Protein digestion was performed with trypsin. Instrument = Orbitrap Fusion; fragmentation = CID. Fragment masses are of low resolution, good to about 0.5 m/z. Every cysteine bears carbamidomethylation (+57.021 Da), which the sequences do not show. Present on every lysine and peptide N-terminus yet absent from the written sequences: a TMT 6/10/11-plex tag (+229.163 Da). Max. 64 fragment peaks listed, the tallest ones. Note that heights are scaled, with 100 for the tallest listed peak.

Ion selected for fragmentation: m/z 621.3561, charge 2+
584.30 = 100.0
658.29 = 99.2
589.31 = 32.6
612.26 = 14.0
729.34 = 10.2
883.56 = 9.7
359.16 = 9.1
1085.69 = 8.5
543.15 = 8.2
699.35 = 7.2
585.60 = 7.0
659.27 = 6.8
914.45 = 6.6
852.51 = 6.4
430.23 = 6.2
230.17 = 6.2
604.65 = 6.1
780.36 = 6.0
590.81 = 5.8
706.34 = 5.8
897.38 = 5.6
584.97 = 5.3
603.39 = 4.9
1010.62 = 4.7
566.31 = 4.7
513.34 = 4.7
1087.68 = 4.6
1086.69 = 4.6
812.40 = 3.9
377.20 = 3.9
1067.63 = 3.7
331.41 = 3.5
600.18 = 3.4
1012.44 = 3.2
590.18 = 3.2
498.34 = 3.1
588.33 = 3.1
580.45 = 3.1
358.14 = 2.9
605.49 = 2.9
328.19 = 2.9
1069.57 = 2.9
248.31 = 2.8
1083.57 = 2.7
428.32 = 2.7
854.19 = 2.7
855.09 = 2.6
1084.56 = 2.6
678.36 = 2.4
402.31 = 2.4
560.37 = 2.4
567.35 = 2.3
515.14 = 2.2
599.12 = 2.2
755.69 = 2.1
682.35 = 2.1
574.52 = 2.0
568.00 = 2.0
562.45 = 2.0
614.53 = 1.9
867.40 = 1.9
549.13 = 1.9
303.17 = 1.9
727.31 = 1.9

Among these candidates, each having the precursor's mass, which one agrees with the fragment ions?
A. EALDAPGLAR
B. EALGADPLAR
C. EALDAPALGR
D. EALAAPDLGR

C. Matches among the b and y ions: 11 for A, 8 for B, 13 for C and 10 for D.

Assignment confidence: almost certain, 99%
Peak identities:
m/z 328.19: y3-NH3
m/z 359.16: b1
m/z 430.23: b2
m/z 513.34: y5
m/z 543.15: b3
m/z 566.31: y6-H2O
m/z 584.30: y6
m/z 612.26: precursor-H2O^2
m/z 658.29: b4
m/z 659.27: b4 13C
m/z 682.35: y7-NH3
m/z 699.35: y7
m/z 729.34: b5
m/z 812.40: y8
m/z 883.56: y9
m/z 897.38: b7
m/z 1010.62: b8
m/z 1067.63: b9